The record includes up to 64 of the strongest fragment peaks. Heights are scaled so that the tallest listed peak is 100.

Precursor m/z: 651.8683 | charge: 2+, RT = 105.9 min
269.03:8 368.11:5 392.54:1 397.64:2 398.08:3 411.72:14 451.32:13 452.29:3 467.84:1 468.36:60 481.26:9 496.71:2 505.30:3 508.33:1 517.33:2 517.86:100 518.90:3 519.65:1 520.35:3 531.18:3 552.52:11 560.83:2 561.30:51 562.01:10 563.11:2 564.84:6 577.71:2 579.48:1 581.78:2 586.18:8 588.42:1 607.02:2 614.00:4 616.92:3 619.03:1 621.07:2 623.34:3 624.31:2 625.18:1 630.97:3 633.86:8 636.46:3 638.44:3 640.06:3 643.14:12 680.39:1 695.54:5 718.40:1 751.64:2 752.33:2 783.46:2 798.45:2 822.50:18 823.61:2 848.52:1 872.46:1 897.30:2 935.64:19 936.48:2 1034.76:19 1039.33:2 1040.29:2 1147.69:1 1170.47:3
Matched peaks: 269.03 [y2+], 368.11 [y3+], 481.26 [y4+], 505.30 [b2+], 822.50 [b5+], 935.64 [b6+], 1034.76 [b7+], 643.14 [prec-H2O++], 823.61 [b5+ iso1], 936.48 [b6+ iso1]
Assignment: [+304.2071]-TVM[+15.9949]GILVSY (99%)
Modified residues: a TMTpro tag on the N-terminus and oxidation on M3
Monoisotopic mass: 1301.7226 Da
Error: -0.4 ppm
Bonds covered: 4 of 8
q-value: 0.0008
Cleavage: one end was not made by the enzyme
Order not shown by the fragments: T1-V2, M3-I5, S8-Y9

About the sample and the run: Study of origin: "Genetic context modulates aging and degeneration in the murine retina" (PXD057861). Sample origin: Mus musculus. Sample details: material: retina; mixed conditions: nine mouse strains at 4, 12 and 18 months, both sexes, plus pooled carrier channel. enzyme=trypsin. Measured on Orbitrap Eclipse (CID). The fragment scans are low resolution (about ±0.5 m/z).